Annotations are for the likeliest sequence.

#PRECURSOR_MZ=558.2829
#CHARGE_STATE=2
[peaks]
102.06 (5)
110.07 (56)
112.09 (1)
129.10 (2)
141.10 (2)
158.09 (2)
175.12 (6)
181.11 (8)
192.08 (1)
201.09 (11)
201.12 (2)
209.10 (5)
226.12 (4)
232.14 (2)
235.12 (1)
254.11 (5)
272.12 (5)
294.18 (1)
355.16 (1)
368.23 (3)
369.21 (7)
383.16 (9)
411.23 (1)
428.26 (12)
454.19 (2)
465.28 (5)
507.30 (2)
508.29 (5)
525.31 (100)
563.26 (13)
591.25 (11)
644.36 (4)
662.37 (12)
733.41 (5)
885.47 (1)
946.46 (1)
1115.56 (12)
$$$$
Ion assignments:
102.06: immonium E
110.07: immonium H
112.09: immonium R-NH3
158.09: y1-NH3
175.12: y1
181.11: AH-CO internal
201.09: AE internal
209.10: AH internal
226.12: a3
232.14: y2
235.12: HP internal
254.11: b3
272.12: AAE internal
294.18: PPV internal
355.16: a4
383.16: b4
411.23: y4-NH3
428.26: y4
454.19: b5
508.29: y5-NH3
525.31: y5
563.26: a6
591.25: b6
662.37: y6
733.41: y7
1115.56: precursor
Peptide call: (-17.03)-QAAEAHPPVGR (99%)
Modifications: cyclisation to pyroglutamate on the N-terminus | Formula: C48H74N16O15 | Calculated mass: 1114.5520 Da | Error: -0.6 ppm | Bonds covered: 7 of 10 | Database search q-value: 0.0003 | Residues whose order the peaks leave open: Q1-A3, P8-V9

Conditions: The sample analysed here came from Homo sapiens. Sample conditions: strain: HCT116 RAD21-mAID-mClover OsTIR1; material: chromatin-bound protein immunoprecipitate. Enzyme: trypsin. Mass spectrometer used: Q Exactive. Fragment m/z values are singly charged equivalents where a charge could be assigned, and as recorded otherwise.